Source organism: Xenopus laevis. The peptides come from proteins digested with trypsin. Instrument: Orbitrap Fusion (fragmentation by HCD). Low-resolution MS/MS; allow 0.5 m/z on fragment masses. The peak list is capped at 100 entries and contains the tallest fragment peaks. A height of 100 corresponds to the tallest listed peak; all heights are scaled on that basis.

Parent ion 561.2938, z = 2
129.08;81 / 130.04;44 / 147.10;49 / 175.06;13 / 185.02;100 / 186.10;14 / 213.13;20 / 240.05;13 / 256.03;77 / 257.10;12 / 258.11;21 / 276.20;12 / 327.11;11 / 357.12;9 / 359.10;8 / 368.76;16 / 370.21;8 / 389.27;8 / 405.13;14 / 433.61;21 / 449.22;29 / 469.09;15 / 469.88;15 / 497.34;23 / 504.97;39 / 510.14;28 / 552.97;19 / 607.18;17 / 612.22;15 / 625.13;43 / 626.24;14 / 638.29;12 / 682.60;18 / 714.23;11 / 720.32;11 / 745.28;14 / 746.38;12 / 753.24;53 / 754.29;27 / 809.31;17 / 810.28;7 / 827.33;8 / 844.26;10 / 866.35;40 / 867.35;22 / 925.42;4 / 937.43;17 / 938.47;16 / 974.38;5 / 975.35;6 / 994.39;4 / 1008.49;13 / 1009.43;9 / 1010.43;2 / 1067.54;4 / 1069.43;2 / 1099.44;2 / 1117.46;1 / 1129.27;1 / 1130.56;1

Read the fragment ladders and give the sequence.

The neutral mass is 1120.573 Da for the 2+ precursor at m/z 561.2938.

Series: y; read from: C-terminus; start: water plus a proton (19.018):
y1 147.10: +128.08 = K/Q
y2 276.20: +129.10 = E
y? 510.14: +233.94 = an unread stretch
y? 625.13: +114.99 = D
y? 753.24: +128.11 = K/Q
y? 866.35: +113.11 = L/I
y? 937.43: +71.08 = A
y? 1008.49: +71.06 = A
What is left from the last y ion to MH+: 113.09 = a mass that would fit L/I

b ions read from the N-terminal end; the starting point is a proton (1.007):
b2 185.02: +184.01 = a gap (could be A + L/I, or P + S, in either order)
b3 256.03: +71.01 = A
b5 497.34: +241.31 = a gap (could be K/Q + L/I, in either order)
b6 612.22: +114.88 = D
b? 975.35: +363.13 = an unread stretch
Whole peptide (MH+, less water) minus the last b ion: 128.22 = K/Q

That gives {113.09}AAL(K/Q)D{233.94}E(K/Q); these steps do not settle the rest. L is written for L/I.

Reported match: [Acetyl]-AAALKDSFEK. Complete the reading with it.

113.09 Da is [Acetyl]-A, whose residues add up to 113.048.
233.94 Da is SF, whose residues add up to 234.100.
Total: 1120.576 Da calculated, 1120.573 Da from the precursor.

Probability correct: 0.99
Interpreted peaks:
m/z 185.02: b2
m/z 129.08: y1-H2O
m/z 256.03: b3
m/z 753.24: y6
m/z 147.10: y1
m/z 625.13: y5
m/z 866.35: y7
m/z 504.97: y9++
m/z 510.14: y4
m/z 754.29: y6 isotope
m/z 497.34: b5
m/z 867.35: y7 isotope
m/z 258.11: y2-H2O
m/z 433.61: y7++
m/z 607.18: y5-H2O
m/z 937.43: y8
m/z 612.22: b6
m/z 626.24: y5 isotope
m/z 405.13: y3-H2O
m/z 1008.49: y9
m/z 276.20: y2
m/z 1009.43: y9 isotope
m/z 975.35: b9